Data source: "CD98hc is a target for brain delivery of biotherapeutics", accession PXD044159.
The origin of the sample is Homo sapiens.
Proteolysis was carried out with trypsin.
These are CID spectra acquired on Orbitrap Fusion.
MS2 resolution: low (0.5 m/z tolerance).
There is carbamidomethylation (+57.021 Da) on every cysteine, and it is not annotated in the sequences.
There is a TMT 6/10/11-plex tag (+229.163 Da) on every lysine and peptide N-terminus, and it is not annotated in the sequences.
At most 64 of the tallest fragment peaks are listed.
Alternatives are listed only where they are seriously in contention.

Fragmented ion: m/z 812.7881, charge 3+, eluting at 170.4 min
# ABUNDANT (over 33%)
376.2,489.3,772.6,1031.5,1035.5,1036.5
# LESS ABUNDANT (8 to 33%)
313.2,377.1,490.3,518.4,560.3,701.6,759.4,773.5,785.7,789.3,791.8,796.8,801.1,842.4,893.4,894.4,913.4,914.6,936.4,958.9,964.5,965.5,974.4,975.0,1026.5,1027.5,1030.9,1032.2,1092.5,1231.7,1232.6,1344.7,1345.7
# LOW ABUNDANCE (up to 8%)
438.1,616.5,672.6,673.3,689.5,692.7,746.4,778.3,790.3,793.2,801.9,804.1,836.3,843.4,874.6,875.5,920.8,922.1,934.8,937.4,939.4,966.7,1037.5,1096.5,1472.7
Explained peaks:
y1	376.2
y1 iso1	377.1
y2	489.3
y2 iso1	490.3
b7++	518.4
y3	560.3
b9++	616.5
y4	689.5
y11++	701.6
b12++	772.6
b5	789.3
b5 iso1	790.3
b13++	801.1
y5	836.3
y6	893.4
y6 iso1	894.4
b6	936.4
b6 iso1	937.4
b15++	939.4
y7	964.5
y7 iso1	965.5
b16++	974.4
b17++	1031.5
b7	1035.5
b7 iso1	1036.5
y8	1092.5
b9	1231.7
b9 iso1	1232.6
b10	1344.7
b10 iso1	1345.7
b11	1472.7
Peptide candidates:
1. ETETVFVPVIQAGM(ox)EALK (0.99)
PTMs: oxidation on M14
Monoisotopic mass: 2435.3387 Da
Mass error: +1.5 ppm
Bonds covered: 12 of 17
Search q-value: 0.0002
From protein: Protein transport protein Sec24C (SEC24C, P53992)